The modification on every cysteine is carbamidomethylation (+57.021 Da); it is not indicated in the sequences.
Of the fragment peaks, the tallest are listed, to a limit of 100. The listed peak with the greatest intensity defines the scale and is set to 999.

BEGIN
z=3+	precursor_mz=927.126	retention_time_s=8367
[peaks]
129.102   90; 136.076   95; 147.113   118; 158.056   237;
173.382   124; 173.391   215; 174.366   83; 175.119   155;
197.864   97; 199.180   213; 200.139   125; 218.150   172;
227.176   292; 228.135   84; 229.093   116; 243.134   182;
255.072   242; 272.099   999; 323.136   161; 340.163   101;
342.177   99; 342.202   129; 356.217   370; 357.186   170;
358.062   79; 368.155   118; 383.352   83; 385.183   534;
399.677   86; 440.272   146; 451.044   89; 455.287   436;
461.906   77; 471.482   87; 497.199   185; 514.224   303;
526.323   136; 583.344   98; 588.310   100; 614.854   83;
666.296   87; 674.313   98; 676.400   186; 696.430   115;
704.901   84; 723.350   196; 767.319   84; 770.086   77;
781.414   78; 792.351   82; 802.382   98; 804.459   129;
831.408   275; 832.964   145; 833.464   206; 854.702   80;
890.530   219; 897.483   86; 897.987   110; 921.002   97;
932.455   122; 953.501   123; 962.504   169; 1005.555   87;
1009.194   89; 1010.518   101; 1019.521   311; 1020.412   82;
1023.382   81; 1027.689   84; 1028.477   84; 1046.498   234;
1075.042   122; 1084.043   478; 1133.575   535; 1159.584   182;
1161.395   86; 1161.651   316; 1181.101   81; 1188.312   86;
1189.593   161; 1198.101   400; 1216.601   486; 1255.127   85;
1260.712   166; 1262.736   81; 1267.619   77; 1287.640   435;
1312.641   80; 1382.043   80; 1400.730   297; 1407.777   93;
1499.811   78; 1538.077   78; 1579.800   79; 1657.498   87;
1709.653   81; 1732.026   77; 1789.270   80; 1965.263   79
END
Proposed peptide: [Carbamyl]-NNLEVEDEEGSLFVGVDTIHVHKR (confidence 75%)
Peak labels: 272.099 is b2, 1133.575 is y20^2, 385.183 is b3, 1084.043 is y19^2, 1198.101 is y21^2, 1161.651 is y10, 1019.521 is y18^2, 514.224 is b4, 255.072 is b2-NH3, 158.056 is b1, 890.530 is y7, 833.464 is y15^2 iso1, 676.400 is y5, 497.199 is b4-NH3, 243.134 is int(LE), 357.186 is a3, 1260.712 is y11, 1189.593 is y21-NH3^2, 175.119 is y1, 440.272 is y3, 832.964 is y15^2, 342.202 is int(LEV), 804.459 is y14^2, 200.139 is int(NL-CO), 953.501 is y17-NH3^2, 1075.042 is y19-H2O^2, 368.155 is b3-NH3, 897.987 is y16^2 iso1, 1010.518 is y18-H2O^2, 1407.777 is y12, 1005.555 is y8, 897.483 is y16^2, 228.135 is int(NL)

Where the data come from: The sample: organism: human gut microbiota; material: fecal microbes (stool). The peptides result from digestion with trypsin. Fragmentation: HCD; instrument: Orbitrap Fusion.